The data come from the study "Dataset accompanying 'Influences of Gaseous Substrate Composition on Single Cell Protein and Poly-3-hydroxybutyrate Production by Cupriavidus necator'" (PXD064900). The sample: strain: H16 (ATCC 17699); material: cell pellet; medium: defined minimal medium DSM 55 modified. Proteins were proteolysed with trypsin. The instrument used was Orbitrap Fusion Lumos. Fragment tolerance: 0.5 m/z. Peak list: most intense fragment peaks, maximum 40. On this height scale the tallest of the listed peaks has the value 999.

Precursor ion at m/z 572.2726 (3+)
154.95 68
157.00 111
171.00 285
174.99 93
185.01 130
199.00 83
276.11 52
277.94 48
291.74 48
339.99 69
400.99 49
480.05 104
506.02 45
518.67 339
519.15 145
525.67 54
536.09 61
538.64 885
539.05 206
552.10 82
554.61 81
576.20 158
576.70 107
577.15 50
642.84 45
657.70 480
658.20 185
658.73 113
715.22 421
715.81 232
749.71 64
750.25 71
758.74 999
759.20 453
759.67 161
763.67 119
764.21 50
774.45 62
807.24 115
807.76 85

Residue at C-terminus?
The residue is arginine (R).

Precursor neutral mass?
1713.796 Da, calculated as (m/z − 1.00728) × 3.

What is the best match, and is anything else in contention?
TPSDYDYNVEVTRR
Match confidence: 99%

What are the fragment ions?
y1 174.99; y6 759.20; y8^2+ 518.67; y9^2+ 576.20; y10^2+ 657.70; y11^2+ 715.22; y12^2+ 758.74; y13^2+ 807.24; y13^3+ 538.64; b2 199.00; b4 400.99; y1-H2O 157.00; y12-H2O^2+ 749.71; a2 171.00; a5 536.09

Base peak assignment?
m/z 758.74, ion y12^2+, the last 12 residues (SDYDYNVEVTRR), charge 2+.